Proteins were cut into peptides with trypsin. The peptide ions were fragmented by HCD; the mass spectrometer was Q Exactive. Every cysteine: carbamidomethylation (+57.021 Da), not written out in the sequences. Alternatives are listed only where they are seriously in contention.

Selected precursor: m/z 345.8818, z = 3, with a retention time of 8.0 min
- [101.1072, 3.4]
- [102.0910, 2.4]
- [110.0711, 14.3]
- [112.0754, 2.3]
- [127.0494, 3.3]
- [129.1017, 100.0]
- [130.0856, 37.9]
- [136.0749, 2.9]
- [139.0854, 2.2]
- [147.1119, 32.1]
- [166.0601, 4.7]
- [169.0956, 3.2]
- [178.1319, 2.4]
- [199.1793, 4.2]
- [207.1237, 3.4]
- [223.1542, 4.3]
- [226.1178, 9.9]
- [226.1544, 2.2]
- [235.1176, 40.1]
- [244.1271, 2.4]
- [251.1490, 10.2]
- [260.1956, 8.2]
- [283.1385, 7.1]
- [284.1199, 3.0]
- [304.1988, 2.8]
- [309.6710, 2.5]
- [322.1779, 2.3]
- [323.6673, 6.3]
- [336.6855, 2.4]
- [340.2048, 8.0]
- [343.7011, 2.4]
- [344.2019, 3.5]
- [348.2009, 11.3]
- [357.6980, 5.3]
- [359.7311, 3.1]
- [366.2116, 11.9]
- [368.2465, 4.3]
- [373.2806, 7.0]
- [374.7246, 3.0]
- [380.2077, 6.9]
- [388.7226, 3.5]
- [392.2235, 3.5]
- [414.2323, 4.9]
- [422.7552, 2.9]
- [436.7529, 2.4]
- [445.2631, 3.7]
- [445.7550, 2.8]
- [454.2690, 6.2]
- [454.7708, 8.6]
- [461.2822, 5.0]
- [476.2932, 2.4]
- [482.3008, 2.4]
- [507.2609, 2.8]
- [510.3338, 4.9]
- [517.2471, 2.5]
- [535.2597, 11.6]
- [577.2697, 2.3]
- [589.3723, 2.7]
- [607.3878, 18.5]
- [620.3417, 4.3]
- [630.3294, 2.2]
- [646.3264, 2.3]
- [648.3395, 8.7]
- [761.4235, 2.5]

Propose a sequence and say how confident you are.
KGDKPHLLK
Match probability: 99%

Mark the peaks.
101.1072 a1, 110.0711 imm H, 129.1017 y1-H2O, 130.0856 y1-NH3, 147.1119 y1, 169.0956 b2-NH3, 260.1956 y2, 283.1385 b3-H2O, 284.1199 b3-NH3, 304.1988 y5²⁺, 323.6673 b6-NH3²⁺, 340.2048 precursor-NH3³⁺, 348.2009 int PHL, 359.7311 y6-NH3²⁺, 368.2465 y6²⁺, 373.2806 y3, 380.2077 b7-NH3²⁺, 388.7226 b7²⁺, 436.7529 b8-NH3²⁺, 445.2631 b8²⁺, 445.7550 y8-NH3²⁺, 454.2690 y8²⁺, 461.2822 int PHLL, 476.2932 int KPHL, 510.3338 y4, 607.3878 y5, 646.3264 b6-NH3

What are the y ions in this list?
y1, y2, y3, y4, y5, y6 and y8.

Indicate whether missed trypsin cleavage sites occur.
1, located after K1.

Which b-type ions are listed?
b7 and b8.

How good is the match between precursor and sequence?
Calculated m/z 345.8818 implies an error of -0.1 ppm.